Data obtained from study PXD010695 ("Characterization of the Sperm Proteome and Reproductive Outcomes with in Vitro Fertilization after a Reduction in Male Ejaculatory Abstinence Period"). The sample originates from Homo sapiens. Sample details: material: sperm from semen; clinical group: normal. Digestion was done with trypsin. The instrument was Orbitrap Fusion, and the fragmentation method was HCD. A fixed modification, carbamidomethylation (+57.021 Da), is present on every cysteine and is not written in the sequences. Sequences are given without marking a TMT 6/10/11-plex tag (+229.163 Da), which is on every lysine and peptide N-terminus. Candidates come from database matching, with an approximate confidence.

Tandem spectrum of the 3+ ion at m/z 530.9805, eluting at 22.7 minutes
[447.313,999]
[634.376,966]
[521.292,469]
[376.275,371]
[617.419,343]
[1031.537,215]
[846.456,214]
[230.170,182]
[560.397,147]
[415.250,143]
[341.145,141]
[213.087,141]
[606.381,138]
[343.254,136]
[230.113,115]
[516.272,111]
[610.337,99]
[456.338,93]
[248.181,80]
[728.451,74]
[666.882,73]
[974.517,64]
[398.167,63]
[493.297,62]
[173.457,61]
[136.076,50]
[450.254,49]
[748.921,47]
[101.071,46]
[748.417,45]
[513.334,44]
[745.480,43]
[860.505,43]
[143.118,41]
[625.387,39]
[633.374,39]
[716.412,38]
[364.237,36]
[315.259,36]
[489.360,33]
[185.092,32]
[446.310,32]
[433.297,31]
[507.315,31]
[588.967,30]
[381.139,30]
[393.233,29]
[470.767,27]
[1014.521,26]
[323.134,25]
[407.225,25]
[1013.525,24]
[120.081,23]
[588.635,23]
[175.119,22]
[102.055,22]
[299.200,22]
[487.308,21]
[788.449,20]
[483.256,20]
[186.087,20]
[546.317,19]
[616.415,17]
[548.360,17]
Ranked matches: {"YGALPDQGIAK": "99%"}
Modified residues: only the fixed ones | Calculated monoisotopic mass: 1589.9183 Da | Share of listed intensity explained: 74% | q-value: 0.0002 | Organism: Homo sapiens | Observed mass: 1589.920 Da | Order taken from the database: none
Identified fragments: y1 at 376.275; y2 at 447.313; y3 at 560.397; y4 at 617.419; y5 at 745.480; y6 at 860.505; b1 at 393.233; b2 at 450.254; b3 at 521.292; b4 at 634.376; b6 at 846.456; b7 at 974.517; b8 at 1031.537; y5-NH3 at 728.451; y7-NH3^2 at 470.767; b8-H2O at 1013.525; a3 at 493.297; a4 at 606.381; internal-PD-CO at 185.092; internal-QG at 186.087; internal-PD at 213.087; internal-PDQ at 341.145; internal-PDQG at 398.167; immonium Q at 101.071; immonium Y at 136.076; tag ion at 230.170; b8-H2O iso1 at 1014.521